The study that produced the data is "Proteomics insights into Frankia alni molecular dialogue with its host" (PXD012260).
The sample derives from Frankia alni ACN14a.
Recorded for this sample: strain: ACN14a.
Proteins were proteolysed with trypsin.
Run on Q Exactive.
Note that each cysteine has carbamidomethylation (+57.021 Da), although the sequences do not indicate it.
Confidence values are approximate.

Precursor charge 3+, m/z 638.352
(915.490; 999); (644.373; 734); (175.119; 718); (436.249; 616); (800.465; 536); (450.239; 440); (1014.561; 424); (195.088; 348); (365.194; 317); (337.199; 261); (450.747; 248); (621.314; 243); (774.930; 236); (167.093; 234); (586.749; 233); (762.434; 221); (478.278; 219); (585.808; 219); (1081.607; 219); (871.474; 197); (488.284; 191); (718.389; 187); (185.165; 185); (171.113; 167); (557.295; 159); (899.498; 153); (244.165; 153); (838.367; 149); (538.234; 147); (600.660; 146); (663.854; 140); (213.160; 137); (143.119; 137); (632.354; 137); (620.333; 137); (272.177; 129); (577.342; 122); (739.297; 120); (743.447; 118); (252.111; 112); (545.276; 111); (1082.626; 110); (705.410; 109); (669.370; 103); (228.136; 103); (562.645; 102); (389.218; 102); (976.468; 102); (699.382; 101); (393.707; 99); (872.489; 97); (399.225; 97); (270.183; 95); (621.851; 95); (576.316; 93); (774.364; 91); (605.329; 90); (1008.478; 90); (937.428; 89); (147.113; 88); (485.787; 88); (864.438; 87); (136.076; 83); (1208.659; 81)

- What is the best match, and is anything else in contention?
  1. LGGHLVQGHVDGVGVVVDR 99%

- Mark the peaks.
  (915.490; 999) y9; (644.373; 734) y6; (175.119; 718) y1; (436.249; 616) ?; (800.465; 536) y8; (450.239; 440) ?; (1014.561; 424) y10; (195.088; 348) internal GH; (365.194; 317) b4; (337.199; 261) a4; (450.747; 248) ?; (621.314; 243) ?; (774.930; 236) y15 2+; (167.093; 234) internal GH-CO; (586.749; 233) ?; (762.434; 221) b8; (478.278; 219) b5; (585.808; 219) b12 2+; (1081.607; 219) ?; (871.474; 197) ?; (488.284; 191) y4; (718.389; 187) y14 2+; (185.165; 185) internal LV-CO; (171.113; 167) b2; (557.295; 159) b11 2+; (899.498; 153) b9; (244.165; 153) ?; (838.367; 149) ?; (538.234; 147) ?; (600.660; 146) y18 3+; (663.854; 140) b14 2+; (213.160; 137) internal LV; (143.119; 137) a2; (632.354; 137) precursor-H2O 3+; (620.333; 137) ?; (272.177; 129) ?; (577.342; 122) b6; (739.297; 120) ?; (743.447; 118) y7; (252.111; 112) internal GGH; (545.276; 111) ?; (1082.626; 110) ?; (705.410; 109) b7; (669.370; 103) ?; (228.136; 103) b3; (562.645; 102) y16 3+; (389.218; 102) y3; (976.468; 102) ?; (699.382; 101) ?; (393.707; 99) ?; (872.489; 97) ?; (399.225; 97) ?; (270.183; 95) ?; (621.851; 95) ?; (576.316; 93) y11 2+; (774.364; 91) ?; (605.329; 90) ?; (1008.478; 90) ?; (937.428; 89) ?; (147.113; 88) ?; (485.787; 88) ?; (864.438; 87) ?; (136.076; 83) ?; (1208.659; 81) y12